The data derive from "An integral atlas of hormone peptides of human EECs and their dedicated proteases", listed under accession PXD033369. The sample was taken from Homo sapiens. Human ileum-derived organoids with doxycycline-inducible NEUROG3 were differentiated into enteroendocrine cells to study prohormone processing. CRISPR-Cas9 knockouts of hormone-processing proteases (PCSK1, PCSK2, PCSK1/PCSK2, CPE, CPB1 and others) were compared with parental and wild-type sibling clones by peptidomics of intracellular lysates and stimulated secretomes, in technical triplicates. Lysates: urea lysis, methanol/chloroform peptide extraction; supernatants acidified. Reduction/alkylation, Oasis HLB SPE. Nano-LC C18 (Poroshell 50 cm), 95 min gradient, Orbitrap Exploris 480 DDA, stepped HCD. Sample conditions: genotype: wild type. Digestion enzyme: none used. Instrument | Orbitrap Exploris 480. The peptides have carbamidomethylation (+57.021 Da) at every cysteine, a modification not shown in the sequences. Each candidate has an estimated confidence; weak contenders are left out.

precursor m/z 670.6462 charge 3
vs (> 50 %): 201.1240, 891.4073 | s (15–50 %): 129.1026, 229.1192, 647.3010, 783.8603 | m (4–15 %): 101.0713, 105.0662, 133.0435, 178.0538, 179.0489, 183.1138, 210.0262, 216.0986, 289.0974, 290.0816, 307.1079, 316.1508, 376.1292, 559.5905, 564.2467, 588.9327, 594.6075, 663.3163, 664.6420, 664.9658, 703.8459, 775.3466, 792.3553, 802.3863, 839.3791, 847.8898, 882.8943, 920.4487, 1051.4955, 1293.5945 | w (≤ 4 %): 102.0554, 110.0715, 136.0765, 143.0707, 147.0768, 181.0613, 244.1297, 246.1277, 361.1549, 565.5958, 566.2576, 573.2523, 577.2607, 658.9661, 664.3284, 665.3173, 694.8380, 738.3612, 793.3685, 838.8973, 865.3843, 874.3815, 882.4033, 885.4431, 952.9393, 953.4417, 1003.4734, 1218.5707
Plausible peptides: {"DLSQCINQMKEVKEQC": 0.99}
Mods: only the fixed ones; Monoisotopic mass: 2008.9016 Da; Mass error: +7.5 ppm; Cleavages seen: 12 of 15; Taxon: Homo sapiens; Neutral mass: 2008.917 Da; Order not fixed by the main ion series: D1-L2, N7-Q8, K13-E14
Peak assignments:
* 201.1240 = a2
* 891.4073 = y14^2+
* 783.8603 = y12^2+
* 229.1192 = b2
* 647.3010 = y10^2+
* 839.3791 = y13-NH3^2+
* 216.0986 = internal SQ
* 703.8459 = y11^2+
* 847.8898 = y13^2+
* 564.2467 = y4
* 179.0489 = y1
* 882.8943 = y14-NH3^2+
* 594.6075 = y14^3+
* 792.3553 = y6
* 775.3466 = y12-NH3^2+
* 920.4487 = y7
* 307.1079 = y2
* 316.1508 = b3
* 133.0435 = immonium C(cam)
* 1293.5945 = y10
* 663.3163 = y5
* 664.6420 = p-H2O^3+
* 376.1292 = internal SQC
* 289.0974 = y2-H2O
* 290.0816 = y2-NH3
* 101.0713 = immonium Q
* 664.9658 = p-NH3^3+
* 1051.4955 = y8
* 565.5958 = y13^3+
* 694.8380 = y11-H2O^2+
* 1218.5707 = b10
* 882.4033 = y14-H2O^2+
* 102.0554 = immonium E